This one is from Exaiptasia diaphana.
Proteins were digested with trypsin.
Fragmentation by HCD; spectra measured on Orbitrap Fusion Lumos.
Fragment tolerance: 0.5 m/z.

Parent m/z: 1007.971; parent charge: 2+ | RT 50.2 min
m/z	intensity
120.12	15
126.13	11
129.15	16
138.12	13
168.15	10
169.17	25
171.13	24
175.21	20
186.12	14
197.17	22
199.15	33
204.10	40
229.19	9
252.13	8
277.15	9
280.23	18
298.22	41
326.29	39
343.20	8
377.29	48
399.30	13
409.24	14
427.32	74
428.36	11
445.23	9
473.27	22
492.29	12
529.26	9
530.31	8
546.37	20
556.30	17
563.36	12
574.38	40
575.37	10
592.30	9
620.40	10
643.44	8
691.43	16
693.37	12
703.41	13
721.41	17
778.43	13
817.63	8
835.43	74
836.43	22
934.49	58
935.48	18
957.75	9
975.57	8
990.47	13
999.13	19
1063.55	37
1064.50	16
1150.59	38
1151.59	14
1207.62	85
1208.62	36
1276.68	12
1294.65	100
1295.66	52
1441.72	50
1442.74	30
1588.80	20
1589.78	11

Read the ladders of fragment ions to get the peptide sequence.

Precursor (2+) at m/z 1007.971: neutral mass 2013.927 Da.

y ions read from the C-terminal end; the starting point is water plus a proton (19.018):
y1 175.21: +156.19 = R
y3 377.29: +202.08 = a gap, perhaps A + M, or D + S, or T + T
y4 492.29: +115.00 = D
y5 563.36: +71.07 = A
y? 691.43: +128.07 = a gap, perhaps K/Q, or A + G
y? 778.43: +87.00 = S
y? 835.43: +57.00 = G
y? 934.49: +99.06 = V
y? 1063.55: +129.06 = E
y? 1150.59: +87.04 = S
y? 1207.62: +57.03 = G
y? 1294.65: +87.03 = S
y? 1441.72: +147.07 = F
y? 1588.80: +147.08 = F
Going from the last y ion to the whole peptide (MH+): 426.13 = a gap, left open

b ladder (N-terminus first), start = proton (1.007):
b2 199.15: +198.14 = a gap, perhaps P + T, or V + V
b3 298.22: +99.07 = V
b4 427.32: +129.10 = E
b5 574.38: +147.06 = F
b6 721.41: +147.03 = F

These singly charged ions give only part of the sequence: [gap 198.14]VEFFSGSEVGS[gap 128.07]AD[gap 202.08]R.

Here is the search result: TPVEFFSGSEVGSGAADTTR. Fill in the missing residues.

198.14: TP, 198.100 by calculation
128.07: GA, 128.059 by calculation
202.08: TT, 202.095 by calculation
The whole peptide comes to 2013.928 Da, against 2013.927 measured.

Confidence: 99%
Ion assignments:
y1 +R 175.21
y3 +TT 377.29
y4 +D 492.29
y5 +A 563.36
y7 +GA 691.43
y8 +S 778.43
y9 +G 835.43
y10 +V 934.49
y11 +E 1063.55
y12 +S 1150.59
y13 +G 1207.62
y14 +S 1294.65
y15 +F 1441.72
y16 +F 1588.80
y19^2 +PVE 957.75
b2 +TP 199.15
b3 +V 298.22
b4 +E 427.32
b5 +F 574.38
b6 +F 721.41
y14-H2O 1276.68
b3-H2O 280.23
b4-H2O 409.24
b5-H2O 556.30
b6-H2O 703.41
a2 171.13
a4 399.30
a5 546.37
a6 693.37
parent-H2O^2 999.13
F immonium 120.12
b4+i 428.36
b5+i 575.37
y9+i 836.43
y10+i 935.48
y11+i 1064.50
y12+i 1151.59
y13+i 1208.62
y14+i 1295.66
y15+i 1442.74
y16+i 1589.78